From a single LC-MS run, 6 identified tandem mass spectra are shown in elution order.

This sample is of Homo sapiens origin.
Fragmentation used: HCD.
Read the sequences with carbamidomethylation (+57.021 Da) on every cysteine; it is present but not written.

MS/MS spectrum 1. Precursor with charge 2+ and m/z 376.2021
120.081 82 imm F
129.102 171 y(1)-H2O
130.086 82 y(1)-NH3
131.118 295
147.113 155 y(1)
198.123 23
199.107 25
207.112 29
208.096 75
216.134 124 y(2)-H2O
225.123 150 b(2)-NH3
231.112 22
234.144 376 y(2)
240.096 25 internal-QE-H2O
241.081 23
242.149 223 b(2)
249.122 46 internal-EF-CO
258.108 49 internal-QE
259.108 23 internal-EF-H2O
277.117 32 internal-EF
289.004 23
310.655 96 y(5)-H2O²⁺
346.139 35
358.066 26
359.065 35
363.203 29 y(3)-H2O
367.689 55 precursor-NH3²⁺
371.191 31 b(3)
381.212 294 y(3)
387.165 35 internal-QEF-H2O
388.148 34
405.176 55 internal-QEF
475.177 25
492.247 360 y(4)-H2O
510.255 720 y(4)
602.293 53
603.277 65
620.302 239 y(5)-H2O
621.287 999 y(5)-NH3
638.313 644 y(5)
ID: LQEFSK [near certain]

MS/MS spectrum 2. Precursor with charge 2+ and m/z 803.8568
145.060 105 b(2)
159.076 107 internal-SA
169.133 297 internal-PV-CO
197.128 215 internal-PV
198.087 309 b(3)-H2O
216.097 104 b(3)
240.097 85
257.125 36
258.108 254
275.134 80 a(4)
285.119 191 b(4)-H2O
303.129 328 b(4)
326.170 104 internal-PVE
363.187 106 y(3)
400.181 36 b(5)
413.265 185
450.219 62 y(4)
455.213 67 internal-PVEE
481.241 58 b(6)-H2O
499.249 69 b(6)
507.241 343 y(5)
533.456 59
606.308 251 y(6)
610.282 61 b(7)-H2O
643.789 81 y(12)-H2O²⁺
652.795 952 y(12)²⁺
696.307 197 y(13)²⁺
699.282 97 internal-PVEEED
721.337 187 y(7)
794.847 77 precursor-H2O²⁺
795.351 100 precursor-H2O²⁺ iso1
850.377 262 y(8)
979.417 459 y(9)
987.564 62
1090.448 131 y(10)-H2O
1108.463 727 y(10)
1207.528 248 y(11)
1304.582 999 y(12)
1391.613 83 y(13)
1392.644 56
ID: GSASPVEEEDVGSSEK [near certain]

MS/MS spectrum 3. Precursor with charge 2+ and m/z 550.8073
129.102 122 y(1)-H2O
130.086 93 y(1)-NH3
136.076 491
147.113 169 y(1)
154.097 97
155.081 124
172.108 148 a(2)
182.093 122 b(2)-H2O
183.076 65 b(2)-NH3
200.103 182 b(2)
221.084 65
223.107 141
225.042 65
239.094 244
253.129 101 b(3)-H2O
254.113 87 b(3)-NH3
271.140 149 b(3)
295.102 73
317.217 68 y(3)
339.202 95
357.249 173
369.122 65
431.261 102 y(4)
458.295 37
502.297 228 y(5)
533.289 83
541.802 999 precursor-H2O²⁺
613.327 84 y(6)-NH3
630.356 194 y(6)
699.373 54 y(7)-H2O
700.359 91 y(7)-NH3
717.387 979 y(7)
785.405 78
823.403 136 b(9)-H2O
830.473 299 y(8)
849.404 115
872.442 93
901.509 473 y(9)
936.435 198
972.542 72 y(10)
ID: QAALSQANGIK [near certain]
Probably co-isolated: YSDM[Oxidation]ETPLK/2 at m/z 550.25, with 357.249 is y(3), 458.295 is y(4), 849.404 is y(7), 936.435 is y(8)

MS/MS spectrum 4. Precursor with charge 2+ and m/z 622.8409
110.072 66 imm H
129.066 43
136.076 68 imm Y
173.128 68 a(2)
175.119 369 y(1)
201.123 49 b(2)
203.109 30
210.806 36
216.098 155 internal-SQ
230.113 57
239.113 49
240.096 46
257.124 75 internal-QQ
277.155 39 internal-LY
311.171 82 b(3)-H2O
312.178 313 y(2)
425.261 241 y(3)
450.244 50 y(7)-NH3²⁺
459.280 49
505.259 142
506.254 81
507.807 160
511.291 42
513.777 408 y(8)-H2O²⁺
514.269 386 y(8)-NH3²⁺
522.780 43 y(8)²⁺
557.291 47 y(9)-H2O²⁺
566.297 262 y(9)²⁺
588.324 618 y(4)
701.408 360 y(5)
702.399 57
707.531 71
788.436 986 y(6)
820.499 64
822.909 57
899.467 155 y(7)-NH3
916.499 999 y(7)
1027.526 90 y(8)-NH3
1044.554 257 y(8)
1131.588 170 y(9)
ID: LSQQSLYLHR [near certain]

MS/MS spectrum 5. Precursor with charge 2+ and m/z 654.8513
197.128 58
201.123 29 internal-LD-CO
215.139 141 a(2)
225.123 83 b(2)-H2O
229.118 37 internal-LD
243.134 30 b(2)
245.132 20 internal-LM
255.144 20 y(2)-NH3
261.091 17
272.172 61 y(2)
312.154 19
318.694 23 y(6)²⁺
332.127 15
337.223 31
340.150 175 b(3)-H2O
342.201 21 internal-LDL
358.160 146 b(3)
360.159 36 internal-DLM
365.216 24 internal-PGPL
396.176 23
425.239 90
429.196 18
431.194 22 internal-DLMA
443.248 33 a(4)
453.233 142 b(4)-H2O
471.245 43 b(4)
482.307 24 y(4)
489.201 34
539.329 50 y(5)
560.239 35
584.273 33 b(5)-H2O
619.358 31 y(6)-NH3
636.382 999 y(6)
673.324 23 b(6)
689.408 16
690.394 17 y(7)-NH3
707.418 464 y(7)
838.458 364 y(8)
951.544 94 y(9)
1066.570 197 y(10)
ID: ELDLMAPGPLPR [near certain]

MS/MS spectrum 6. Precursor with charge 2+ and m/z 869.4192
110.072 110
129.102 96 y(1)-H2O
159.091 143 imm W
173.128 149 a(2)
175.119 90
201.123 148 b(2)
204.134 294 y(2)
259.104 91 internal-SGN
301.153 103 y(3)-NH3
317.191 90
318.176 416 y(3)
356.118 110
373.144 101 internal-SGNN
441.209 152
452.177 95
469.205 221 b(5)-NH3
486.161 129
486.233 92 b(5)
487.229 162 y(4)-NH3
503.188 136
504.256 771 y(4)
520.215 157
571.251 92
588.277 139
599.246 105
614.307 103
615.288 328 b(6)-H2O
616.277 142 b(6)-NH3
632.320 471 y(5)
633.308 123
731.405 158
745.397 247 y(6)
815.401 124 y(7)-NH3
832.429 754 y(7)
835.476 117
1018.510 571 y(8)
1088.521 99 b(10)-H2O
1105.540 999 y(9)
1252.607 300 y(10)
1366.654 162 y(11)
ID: ISGNNFSWSLQWNGK [near certain]